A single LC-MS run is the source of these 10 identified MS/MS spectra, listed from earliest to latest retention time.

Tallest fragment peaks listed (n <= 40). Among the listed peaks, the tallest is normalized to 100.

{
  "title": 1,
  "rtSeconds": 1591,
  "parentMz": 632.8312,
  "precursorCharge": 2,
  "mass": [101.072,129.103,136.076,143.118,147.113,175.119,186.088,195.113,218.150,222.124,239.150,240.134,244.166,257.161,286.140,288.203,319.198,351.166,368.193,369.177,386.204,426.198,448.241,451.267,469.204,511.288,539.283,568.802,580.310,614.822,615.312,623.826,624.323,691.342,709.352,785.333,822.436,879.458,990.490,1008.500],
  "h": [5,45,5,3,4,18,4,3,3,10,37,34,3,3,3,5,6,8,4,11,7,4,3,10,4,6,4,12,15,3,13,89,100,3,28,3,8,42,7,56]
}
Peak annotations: precursor-17^2 (624.323) | precursor-18^2 (623.826) | y8 (1008.500) | y7 (879.458) | b2-18 (239.150) | b2-17 (240.134) | y5 (709.352) | y1 (175.119) | y4 (580.310) | y9^2 (568.802) | b3-17 (369.177) | y3 (451.267) | y6 (822.436) | y8-18 (990.490) | b3 (386.204) | a1 (101.072) | imm. Y (136.076) | y2 (288.203) | b4-17 (426.198) | b3-18 (368.193) | b5-17 (539.283) | b2 (257.161) | y5-18 (691.342)
Putative peptide: QKEGLEEYIR
Confidence: confident, 99%
Chemical formula: C55H89N15O19; Error: +1.5 ppm; Species: Photorhabdus laumondii; Precursor neutral mass: 1263.648 Da

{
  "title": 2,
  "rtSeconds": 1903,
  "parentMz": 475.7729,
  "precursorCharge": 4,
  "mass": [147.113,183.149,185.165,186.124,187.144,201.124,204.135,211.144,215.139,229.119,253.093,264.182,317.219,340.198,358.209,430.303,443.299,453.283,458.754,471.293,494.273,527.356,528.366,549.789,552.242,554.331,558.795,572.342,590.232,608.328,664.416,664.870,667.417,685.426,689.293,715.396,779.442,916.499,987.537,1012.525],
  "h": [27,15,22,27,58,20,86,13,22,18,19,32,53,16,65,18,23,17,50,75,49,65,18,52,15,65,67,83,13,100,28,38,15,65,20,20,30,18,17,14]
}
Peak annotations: y11^2 (608.328) | y2 (204.135) | b6 (572.342) | b5 (471.293) | y10^2 (558.795) | b6-18 (554.331) | b4 (358.209) | y5 (527.356) | b7 (685.426) | internal IT-28 (187.144) | y3 (317.219) | y10-18^2 (549.789) | y8^2 (458.754) | y9^2 (494.273) | y12^2 (664.870) | y5^2 (264.182) | y7 (779.442) | y6 (664.416) | b2 (186.124) | y1 (147.113) | a5 (443.299) | internal IT (215.139) | internal VE-28 (201.124) | y13^2 (715.396) | internal HD (253.093) | y8 (916.499) | y5 M+1 (528.366) | y4 (430.303) | internal VE (229.119) | y9 (987.537) | b5-18 (453.283) | b4-18 (340.198) | b7-18 (667.417) | internal PL-28 (183.149) | internal PL (211.144)
Putative peptide: KGTAITLVEAHDHPLLGK
Confidence: confident, 99%
Chemical formula: C85H142N24O25; Error: +2.5 ppm; Species: Photorhabdus laumondii; Precursor neutral mass: 1899.062 Da

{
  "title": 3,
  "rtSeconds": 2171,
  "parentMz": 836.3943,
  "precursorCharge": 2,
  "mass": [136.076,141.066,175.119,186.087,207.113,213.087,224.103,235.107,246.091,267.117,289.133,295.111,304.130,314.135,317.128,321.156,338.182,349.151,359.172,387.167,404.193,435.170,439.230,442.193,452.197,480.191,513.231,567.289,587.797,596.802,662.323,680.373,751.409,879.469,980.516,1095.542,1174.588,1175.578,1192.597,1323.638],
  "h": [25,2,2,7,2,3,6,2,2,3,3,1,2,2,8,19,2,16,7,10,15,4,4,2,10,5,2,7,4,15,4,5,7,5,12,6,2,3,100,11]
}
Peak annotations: y10 (1192.597) | imm. Y (136.076) | y2-17 (321.156) | b4 (349.151) | y10^2 (596.802) | y8 (980.516) | y11 (1323.638) | a5 (452.197) | y6 (751.409) | b3 (186.087) | y4 (567.289) | y9 (1095.542) | y5 (680.373) | b5 (480.191) | y7 (879.469) | y11^2 (662.323) | y3 (439.230) | y10-18^2 (587.797) | y10-17 (1175.578) | internal YM-28 (267.117) | internal PD (213.087) | y1 (175.119) | internal PDTQA (513.231) | internal PDT (314.135) | y2 (338.182) | y10-18 (1174.588) | internal PDTQ (442.193) | internal AY-28 (207.113) | internal AY (235.107) | internal YM (295.111)
Putative peptide: GGAYMPDTQAIQTYR
Confidence: confident, 99%
Chemical formula: C72H110N20O24S; Error: +1.1 ppm; Species: Photorhabdus laumondii; Precursor neutral mass: 1670.774 Da

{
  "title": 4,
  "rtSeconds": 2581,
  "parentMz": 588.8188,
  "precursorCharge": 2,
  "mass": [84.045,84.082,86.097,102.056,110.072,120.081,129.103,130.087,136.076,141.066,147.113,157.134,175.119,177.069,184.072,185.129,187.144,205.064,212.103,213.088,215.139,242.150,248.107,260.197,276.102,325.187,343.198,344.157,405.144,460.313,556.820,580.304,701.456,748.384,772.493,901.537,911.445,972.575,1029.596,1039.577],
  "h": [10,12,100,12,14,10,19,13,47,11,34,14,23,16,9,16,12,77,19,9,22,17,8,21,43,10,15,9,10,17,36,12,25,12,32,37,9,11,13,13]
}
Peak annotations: imm. L/I (86.097) | b2 (205.064) | b3 (276.102) | y8 (901.537) | precursor-64^2 (556.820) | y1 (147.113) | y7 (772.493) | y6 (701.456) | y2 (260.197) | b3-64 (212.103) | y1-18 (129.103) | internal IQ (242.150) | y4 (460.313) | a2 (177.069) | internal AI (185.129) | internal AI-28 (157.134) | y10 (1029.596) | y1-17 (130.087) | precursor-17^2 (580.304) | imm. E (102.056) | imm. K-17 (84.082) | y9 (972.575) | b2-64 (141.066) | b4 (405.144) | imm. E-18 (84.045) | a3 (248.107)
Putative peptide: M(+15.99)GAEAIQSLLK
Confidence: confident, 99%
Chemical formula: C50H89N13O17S; Error: +0.9 ppm; Species: Photorhabdus laumondii; Precursor neutral mass: 1175.623 Da

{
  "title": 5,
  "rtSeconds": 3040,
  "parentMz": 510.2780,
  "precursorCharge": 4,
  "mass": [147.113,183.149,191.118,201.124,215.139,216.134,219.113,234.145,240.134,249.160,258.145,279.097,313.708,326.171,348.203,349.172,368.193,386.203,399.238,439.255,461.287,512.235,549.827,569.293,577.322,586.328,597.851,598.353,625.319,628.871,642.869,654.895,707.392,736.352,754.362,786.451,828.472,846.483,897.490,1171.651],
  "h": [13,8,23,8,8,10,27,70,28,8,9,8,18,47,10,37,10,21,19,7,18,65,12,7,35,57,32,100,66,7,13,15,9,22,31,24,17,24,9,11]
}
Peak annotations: y2 (234.145) | y5 (625.319) | y4 (512.235) | b10^2 (586.328) | internal PLD (326.171) | y3 (349.172) | b10-18^2 (577.322) | y6 (754.362) | b2-18 (240.134) | b7 (846.483) | y6-18 (736.352) | b3 (386.203) | internal PLHI (461.287) | b7-18 (828.472) | y1 (147.113) | b11^2 (642.869) | b10 (1171.651) | b3-18 (368.193) | internal PLH (348.203) | y2-18 (216.134) | b12^2 (707.392) | b2 (258.145) | internal YD (279.097) | internal IPLD (439.255)
Putative peptide: EKQPLHIPLDIELYDSK
Confidence: confident, 99%
Chemical formula: C93H148N22O29; Error: +2.3 ppm; Species: Photorhabdus laumondii; Precursor neutral mass: 2037.083 Da

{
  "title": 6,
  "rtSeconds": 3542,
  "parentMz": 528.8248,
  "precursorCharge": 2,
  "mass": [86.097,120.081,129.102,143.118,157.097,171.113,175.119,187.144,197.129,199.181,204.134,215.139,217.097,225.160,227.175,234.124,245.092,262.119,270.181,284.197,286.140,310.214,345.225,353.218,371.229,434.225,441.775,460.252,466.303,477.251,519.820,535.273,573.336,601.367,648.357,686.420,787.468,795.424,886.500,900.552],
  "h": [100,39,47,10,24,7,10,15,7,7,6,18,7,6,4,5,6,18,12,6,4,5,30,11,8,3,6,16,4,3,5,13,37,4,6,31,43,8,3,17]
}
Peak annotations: imm. L/I (86.097) | a2 (129.102) | y7 (787.468) | y5 (573.336) | y6 (686.420) | y3 (345.225) | b2 (157.097) | internal LT (215.139) | y8 (900.552) | y4 (460.252) | internal LT-28 (187.144) | b3 (270.181) | b4-18 (353.218) | y1 (175.119) | internal GI-28 (143.118) | b4 (371.229) | internal GI (171.113) | internal LI-28 (199.181) | internal LT-18 (197.129) | y8-18^2 (441.775) | precursor-18^2 (519.820) | internal IDG (286.140) | b5-18 (466.303) | internal LI (227.175)
Putative peptide: GVLTLIDGIR
Confidence: confident, 99%
Chemical formula: C47H85N13O14; Error: +1.1 ppm; Species: Photorhabdus laumondii; Precursor neutral mass: 1055.635 Da

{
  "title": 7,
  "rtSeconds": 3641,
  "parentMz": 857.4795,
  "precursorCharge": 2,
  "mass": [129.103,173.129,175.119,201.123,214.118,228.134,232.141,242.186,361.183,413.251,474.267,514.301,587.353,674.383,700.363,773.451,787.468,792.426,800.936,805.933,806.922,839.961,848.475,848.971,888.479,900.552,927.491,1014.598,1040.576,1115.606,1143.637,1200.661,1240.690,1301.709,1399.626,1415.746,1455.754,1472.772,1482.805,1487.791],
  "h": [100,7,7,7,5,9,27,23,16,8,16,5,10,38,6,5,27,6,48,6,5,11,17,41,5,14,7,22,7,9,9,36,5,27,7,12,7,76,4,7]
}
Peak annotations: y14 (1472.772) | y15^2 (800.936) | precursor-17^2 (848.971) | y6 (674.383) | y11 (1200.661) | y7 (787.468) | y2 (232.141) | y12 (1301.709) | b2 (242.186) | y9 (1014.598) | precursor-18^2 (848.475) | y4 (474.267) | y3 (361.183) | y8 (900.552) | y13 (1415.746) | y5 (587.353) | y10 (1143.637) | b4 (413.251) | y14-17 (1455.754) | b9 (927.491) | b10 (1040.576) | y1 (175.119) | internal LS-28 (173.129) | internal LS (201.123) | y15-17^2 (792.426) | b7 (700.363) | b5 (514.301) | b12 (1240.690) | b14 (1482.805)
Putative peptide: LKGNTGENLLSLLEGR
Confidence: confident, 99%
Chemical formula: C73H128N22O25; Error: +1.4 ppm; Species: Photorhabdus laumondii; Precursor neutral mass: 1712.944 Da
Apparently also in the isolation window: VQWSVNLDTPSLSLR [z=2] - b2 (228.134) | y7 (773.451) | y8 (888.479) | y10 (1115.606) | y13 (1487.791)

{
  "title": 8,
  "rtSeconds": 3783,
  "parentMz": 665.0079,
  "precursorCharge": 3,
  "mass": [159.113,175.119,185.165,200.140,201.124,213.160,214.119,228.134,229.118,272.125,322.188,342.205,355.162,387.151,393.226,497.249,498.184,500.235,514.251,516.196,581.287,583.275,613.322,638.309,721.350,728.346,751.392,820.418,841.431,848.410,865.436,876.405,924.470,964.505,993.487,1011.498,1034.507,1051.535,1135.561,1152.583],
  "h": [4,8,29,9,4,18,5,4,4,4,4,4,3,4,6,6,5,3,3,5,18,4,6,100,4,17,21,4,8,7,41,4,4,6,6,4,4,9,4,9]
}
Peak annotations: y6 (638.309) | y8 (865.436) | a2 (185.165) | y7 (751.392) | y5 (581.287) | b2 (213.160) | b7 (728.346) | y10 (1051.535) | y11 (1152.583) | internal NI-28 (200.140) | y1 (175.119) | b8 (841.431) | y8-17 (848.410) | y3 (393.226) | y9 (964.505) | b6 (613.322) | internal VN (214.119) | b10-18 (1011.498) | internal DGVD (387.151) | y10-17 (1034.507) | b3 (342.205) | internal VE (229.118) | internal VE-28 (201.124) | internal NI (228.134) | b9-18 (924.470) | y2 (322.188) | internal DGV (272.125) | y11-17 (1135.561) | b5 (514.251)
Putative peptide: LVEDGVDITSVNIGGMAFR
Confidence: confident, 99%
Chemical formula: C86H141N23O29S; Error: +1.6 ppm; Species: Photorhabdus laumondii; Precursor neutral mass: 1992.002 Da

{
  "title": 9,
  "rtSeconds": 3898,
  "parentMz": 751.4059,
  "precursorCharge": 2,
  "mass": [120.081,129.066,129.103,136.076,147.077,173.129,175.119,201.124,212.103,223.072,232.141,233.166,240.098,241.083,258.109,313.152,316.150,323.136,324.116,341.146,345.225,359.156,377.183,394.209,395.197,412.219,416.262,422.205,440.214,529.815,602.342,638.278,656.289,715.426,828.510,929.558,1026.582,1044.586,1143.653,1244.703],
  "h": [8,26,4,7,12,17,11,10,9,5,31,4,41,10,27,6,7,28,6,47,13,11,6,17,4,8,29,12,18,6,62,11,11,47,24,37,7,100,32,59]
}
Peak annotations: y9 (1044.586) | y5 (602.342) | y11 (1244.703) | y6 (715.426) | b3-18 (341.146) | b2-18 (240.098) | y8 (929.558) | y10 (1143.653) | y2 (232.141) | y4 (416.262) | b2 (258.109) | y7 (828.510) | b4-18 (440.214) | internal TV-28 (173.129) | y3 (345.225) | y1 (175.119) | b3 (359.156) | b6-18 (656.289) | b2-17 (241.083) | internal TV (201.124) | y9-18 (1026.582) | internal TVD (316.150)
Putative peptide: EQTVDTLIWAIGR
Confidence: confident, 99%
Chemical formula: C67H108N18O21; Error: +2.4 ppm; Species: Photorhabdus laumondii; Precursor neutral mass: 1500.797 Da

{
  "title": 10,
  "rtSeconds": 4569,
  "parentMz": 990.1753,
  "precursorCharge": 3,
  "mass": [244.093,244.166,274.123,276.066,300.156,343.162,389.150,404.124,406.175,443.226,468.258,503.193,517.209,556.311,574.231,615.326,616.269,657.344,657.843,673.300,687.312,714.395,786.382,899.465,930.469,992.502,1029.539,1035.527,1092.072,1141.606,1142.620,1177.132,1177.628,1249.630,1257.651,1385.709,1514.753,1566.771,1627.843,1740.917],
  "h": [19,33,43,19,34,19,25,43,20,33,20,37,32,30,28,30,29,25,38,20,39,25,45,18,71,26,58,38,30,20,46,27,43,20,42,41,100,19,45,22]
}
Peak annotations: y13 (1514.753) | y8 (930.469) | y9 (1029.539) | y10 (1142.620) | b7 (786.382) | y14 (1627.843) | b2 (274.123) | internal C(+57.02)DQ (404.124) | y22^2 M+1 (1177.628) | y11 (1257.651) | y12 (1385.709) | b6 (687.312) | y19^2 (1035.527) | internal C(+57.02)DQV (503.193) | y2 (244.166) | b4 (517.209) | y20^2 (1092.072) | y5 (615.326) | y22^2 (1177.132) | y6 (714.395) | b3 (389.150) | y15 (1740.917) | y4 (468.258) | y21^2 (1141.606) | internal DQ (244.093) | internal C(+57.02)D (276.066) | internal DQV (343.162) | b8 (899.465)
Putative peptide: IC(+57.02)DQVAVISGGQLIEQDIVSEVFSHPK
Confidence: confident, 99%
Chemical formula: C130H210N34O43S; Error: +1.0 ppm; Species: Photorhabdus laumondii; Precursor neutral mass: 2967.504 Da

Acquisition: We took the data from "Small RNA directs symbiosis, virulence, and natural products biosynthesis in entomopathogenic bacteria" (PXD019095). Organism(s): Photorhabdus laumondii. The proteins were cleaved with trypsin. Acquisition was done on Q Exactive.